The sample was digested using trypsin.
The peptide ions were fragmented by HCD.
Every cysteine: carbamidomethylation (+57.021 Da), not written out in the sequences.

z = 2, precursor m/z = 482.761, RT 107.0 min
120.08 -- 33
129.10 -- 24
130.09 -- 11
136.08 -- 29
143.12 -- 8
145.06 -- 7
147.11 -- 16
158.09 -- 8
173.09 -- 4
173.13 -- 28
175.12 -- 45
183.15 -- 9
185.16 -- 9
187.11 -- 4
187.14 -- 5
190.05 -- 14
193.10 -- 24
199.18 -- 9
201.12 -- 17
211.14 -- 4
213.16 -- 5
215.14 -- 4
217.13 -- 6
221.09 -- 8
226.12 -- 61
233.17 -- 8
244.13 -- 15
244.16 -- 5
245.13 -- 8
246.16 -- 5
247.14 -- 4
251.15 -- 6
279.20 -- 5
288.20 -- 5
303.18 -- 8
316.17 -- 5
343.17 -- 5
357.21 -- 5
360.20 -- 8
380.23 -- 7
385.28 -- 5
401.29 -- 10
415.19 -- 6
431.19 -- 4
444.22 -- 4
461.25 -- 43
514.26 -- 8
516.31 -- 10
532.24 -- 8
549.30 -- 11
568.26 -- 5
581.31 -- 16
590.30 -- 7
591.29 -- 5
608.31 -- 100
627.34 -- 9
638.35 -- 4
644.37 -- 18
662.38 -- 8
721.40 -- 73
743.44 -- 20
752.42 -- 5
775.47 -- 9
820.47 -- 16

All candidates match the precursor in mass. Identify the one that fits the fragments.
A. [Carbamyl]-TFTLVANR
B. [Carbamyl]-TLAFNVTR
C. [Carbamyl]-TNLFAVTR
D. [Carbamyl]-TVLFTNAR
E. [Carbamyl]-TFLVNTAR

Pick D, [Carbamyl]-TVLFTNAR. Totals of matched b and y ions: 4 for A, 4 for B, 4 for C, 10 for D and 5 for E.

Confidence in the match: 99%
Fragment annotation: y1 175.12, y2 246.16, y3 360.20, y4 461.25, y5 608.31, y6 721.40, y7 820.47, b1 145.06, b2 244.13, b3 357.21, y1-NH3 158.09, y3-NH3 343.17, y4-NH3 444.22, y5-H2O 590.30, y5-NH3 591.29, b2-H2O 226.12, internal VL-CO 185.16, internal VL 213.16, immonium F 120.08